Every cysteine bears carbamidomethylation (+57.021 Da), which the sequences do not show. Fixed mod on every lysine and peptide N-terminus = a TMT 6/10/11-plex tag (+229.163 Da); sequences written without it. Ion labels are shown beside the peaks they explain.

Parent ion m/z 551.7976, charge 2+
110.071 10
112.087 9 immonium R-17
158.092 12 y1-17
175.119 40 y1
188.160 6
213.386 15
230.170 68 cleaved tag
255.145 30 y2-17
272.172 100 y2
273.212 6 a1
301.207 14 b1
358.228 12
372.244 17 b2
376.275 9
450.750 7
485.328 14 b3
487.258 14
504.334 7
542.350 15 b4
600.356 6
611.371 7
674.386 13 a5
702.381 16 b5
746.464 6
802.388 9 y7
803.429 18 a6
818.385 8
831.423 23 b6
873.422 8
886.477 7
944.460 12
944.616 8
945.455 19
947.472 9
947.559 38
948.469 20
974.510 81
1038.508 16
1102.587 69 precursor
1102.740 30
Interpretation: AALGCEPR (99%)
Calculated monoisotopic mass: 1101.5804 Da
Intensity explained: 57%
Bond coverage: 7 of 7
Protein: Ras association domain-containing protein 7 (RASSF7, Q02833)
Protein positions: 118-125
Observed mass: 1101.581 Da
Order not shown by the fragments: none

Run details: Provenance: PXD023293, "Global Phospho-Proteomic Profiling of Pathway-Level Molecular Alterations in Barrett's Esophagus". Sample species: Homo sapiens. Experimental condition: material: esophageal biopsy; multiplexed: Barrett's esophagus, paired adjacent normal and non-Barrett's control biopsies. The digesting enzyme was trypsin. Source instrument: Q Exactive HF-X. Peaks come from MaxQuant's processed lists, in which most multiply charged fragments are given as 1+.